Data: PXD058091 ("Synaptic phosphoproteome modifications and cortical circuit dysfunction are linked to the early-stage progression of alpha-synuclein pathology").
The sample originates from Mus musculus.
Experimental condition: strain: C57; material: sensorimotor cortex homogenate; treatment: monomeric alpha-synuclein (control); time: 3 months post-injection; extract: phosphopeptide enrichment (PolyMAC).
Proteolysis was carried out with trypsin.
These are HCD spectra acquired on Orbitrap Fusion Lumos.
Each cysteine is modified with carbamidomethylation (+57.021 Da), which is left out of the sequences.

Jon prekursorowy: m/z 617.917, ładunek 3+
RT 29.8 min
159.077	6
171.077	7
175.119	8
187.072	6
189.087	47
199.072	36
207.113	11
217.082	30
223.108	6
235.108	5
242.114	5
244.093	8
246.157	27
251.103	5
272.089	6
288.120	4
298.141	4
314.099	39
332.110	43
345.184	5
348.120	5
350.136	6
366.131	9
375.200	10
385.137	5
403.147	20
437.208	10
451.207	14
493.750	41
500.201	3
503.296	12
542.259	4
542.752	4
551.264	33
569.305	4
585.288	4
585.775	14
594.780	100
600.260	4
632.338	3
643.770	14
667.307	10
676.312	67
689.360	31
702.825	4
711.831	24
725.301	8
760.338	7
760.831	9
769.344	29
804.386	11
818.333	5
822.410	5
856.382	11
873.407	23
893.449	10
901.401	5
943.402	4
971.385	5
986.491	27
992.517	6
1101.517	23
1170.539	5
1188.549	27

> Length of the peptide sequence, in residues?
It has 16 residues.

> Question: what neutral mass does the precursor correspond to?
Result 1850.729 Da; calc: (m/z − 1.00728) × 3.

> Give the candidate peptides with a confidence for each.
DTDAYSDLS[+79.9663]DGEKEAR (confidence 0.99)

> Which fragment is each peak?
159.077 is internal DA-CO; 175.119 is y_1; 187.072 is internal DA; 189.087 is a_2; 199.072 is b_2-H2O; 207.113 is internal AY-CO; 217.082 is b_2; 223.108 is internal YS-CO; 235.108 is internal AY; 246.157 is y_2; 251.103 is internal YS; 288.120 is internal TDA; 314.099 is b_3-H2O; 332.110 is b_3; 345.184 is y_6²⁺; 348.120 is internal YSD-H2O; 350.136 is internal DAY; 366.131 is internal YSD; 375.200 is y_3; 385.137 is b_4-H2O; 403.147 is b_4; 437.208 is y_8-H3PO4²⁺; 493.750 is y_9-H3PO4²⁺; 503.296 is y_4; 551.264 is y_10-H3PO4²⁺; 594.780 is y_11-H3PO4²⁺; 632.338 is y_5; 643.770 is y_11²⁺; 676.312 is y_12-H3PO4²⁺; 689.360 is y_6; 711.831 is y_13-H3PO4²⁺; 725.301 is y_12²⁺; 769.344 is y_14-H3PO4²⁺; 804.386 is y_7; 818.333 is y_14²⁺; 873.407 is y_8-H3PO4; 971.385 is y_8; 986.491 is y_9-H3PO4; 1101.517 is y_10-H3PO4; 1188.549 is y_11-H3PO4

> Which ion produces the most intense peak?
The identity of the m/z 594.780 peak is y_11-H3PO4²⁺: the last 11 residues (SDLSDGEKEAR), charge 2+ after loss of phosphoric acid.

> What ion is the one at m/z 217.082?
The ion b_2 gives the peak at m/z 217.082; it corresponds to the first 2 residues (DT), charge 1+.

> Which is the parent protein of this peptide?
Protein FAM131B (Fam131b, Q3TY60), residues 109 to 124.